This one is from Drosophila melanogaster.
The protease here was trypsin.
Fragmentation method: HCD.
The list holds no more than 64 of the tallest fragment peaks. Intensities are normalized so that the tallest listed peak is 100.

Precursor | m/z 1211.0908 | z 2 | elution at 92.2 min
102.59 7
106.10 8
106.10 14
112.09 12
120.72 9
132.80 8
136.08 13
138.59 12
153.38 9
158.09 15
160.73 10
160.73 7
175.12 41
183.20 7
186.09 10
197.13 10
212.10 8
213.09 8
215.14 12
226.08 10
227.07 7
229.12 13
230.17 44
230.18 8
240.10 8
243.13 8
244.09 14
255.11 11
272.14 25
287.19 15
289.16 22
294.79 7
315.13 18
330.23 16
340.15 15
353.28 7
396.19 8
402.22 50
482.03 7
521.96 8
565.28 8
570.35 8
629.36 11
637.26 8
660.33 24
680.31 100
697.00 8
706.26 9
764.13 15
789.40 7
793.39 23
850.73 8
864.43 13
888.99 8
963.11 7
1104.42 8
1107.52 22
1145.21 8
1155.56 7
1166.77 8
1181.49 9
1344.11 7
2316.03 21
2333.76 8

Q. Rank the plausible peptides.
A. [TMT6plex]-GDYDIAQDLGQQIDELENR (prob. 0.99)

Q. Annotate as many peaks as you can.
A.
112.09: imm(R-NH3)
136.08: imm(Y)
158.09: y1-NH3+
175.12: y1+
186.09: int. GQ
215.14: int. EL-CO
229.12: int. DI
230.17: whole tag
243.13: int. EL
244.09: int. QD
272.14: y2-NH3+
287.19: b1+
289.16: y2+
315.13: int. AQD
402.22: b2+
565.28: b3+
660.33: y5+
680.31: b4+
793.39: b5+
864.43: b6+
1107.52: b8+